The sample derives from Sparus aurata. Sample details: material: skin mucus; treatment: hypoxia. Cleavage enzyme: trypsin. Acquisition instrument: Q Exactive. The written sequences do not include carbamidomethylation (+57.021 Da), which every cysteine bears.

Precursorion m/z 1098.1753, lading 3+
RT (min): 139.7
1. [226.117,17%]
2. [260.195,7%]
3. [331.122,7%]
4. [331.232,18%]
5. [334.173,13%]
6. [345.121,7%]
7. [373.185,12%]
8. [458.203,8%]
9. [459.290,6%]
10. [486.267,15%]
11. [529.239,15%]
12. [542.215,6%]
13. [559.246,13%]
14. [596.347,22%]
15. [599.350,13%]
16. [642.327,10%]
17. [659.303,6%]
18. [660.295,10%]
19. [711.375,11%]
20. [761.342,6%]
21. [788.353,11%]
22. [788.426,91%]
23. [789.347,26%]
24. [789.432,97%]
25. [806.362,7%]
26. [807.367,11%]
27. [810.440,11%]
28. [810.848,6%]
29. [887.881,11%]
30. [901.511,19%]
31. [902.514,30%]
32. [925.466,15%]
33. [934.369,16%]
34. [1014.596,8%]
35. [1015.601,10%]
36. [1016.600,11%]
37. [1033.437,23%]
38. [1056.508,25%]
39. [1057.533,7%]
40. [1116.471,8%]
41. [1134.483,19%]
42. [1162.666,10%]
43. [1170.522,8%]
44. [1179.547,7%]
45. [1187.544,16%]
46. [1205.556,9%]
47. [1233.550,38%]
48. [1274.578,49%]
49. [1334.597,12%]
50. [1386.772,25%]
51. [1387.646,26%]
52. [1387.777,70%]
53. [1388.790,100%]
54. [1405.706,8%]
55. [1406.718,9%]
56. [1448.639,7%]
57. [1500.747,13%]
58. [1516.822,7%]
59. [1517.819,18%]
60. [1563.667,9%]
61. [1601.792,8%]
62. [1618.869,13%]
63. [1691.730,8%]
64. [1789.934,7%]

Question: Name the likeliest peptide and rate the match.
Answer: MMVDRDGEVTVTNDGATILSMMDVDHQIAK (prob. 90%)

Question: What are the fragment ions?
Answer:
331.12,int. TND
331.23,y3
459.29,y4
596.35,y5
711.38,y6
810.44,y7
810.85,b15(2+)
887.88,b17-H2O(2+)
925.47,y8
934.37,b8
1033.44,b9
1056.51,y9
1116.47,b10-H2O
1134.48,b10
1170.52,y10-NH3
1187.54,y10
1205.56,a11
1233.55,b11
1274.58,y11
1334.60,b12
1448.64,b13
1500.75,y13
1563.67,b14
1601.79,y14
1691.73,b16